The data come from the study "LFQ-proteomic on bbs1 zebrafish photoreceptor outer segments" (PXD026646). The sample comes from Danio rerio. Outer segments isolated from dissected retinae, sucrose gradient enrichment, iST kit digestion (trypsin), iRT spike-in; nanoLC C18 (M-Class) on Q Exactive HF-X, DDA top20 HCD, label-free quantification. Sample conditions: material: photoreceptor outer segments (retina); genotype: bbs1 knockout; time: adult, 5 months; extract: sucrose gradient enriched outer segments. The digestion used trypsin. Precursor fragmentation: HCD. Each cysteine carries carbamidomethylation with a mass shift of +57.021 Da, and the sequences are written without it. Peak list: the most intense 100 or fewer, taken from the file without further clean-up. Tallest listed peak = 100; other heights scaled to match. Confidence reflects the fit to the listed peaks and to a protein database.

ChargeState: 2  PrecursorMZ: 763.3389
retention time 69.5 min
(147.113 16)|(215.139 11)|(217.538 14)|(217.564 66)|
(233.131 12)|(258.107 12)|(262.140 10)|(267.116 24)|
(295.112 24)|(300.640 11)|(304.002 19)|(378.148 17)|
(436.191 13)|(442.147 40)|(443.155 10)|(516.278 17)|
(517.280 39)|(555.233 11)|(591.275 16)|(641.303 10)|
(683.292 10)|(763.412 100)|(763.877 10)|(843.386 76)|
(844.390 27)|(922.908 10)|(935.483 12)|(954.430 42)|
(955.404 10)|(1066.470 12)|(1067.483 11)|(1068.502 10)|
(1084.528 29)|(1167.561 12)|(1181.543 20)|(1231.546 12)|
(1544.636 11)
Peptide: M[Oxidation]FM[Oxidation]IQPSSFYDK 99%
Formula: C69H100N14O21S2; Precursor mass error: +0.2 ppm; Share of listed intensity explained: 42%; Cleavages seen: 6 of 11; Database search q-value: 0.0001; Species: Danio rerio
Fragment assignments:
* 843.386 = y(7)
* 954.430 = y(8)-NH3
* 442.147 = b(3)
* 1084.528 = y(9)
* 844.390 = y(7)+i
* 267.116 = a(2)
* 295.112 = b(2)
* 378.148 = b(3)-CH4SO
* 147.113 = y(1)
* 555.233 = b(4)
* 641.303 = y(5)-H2O
* 683.292 = b(5)
* 262.140 = y(2)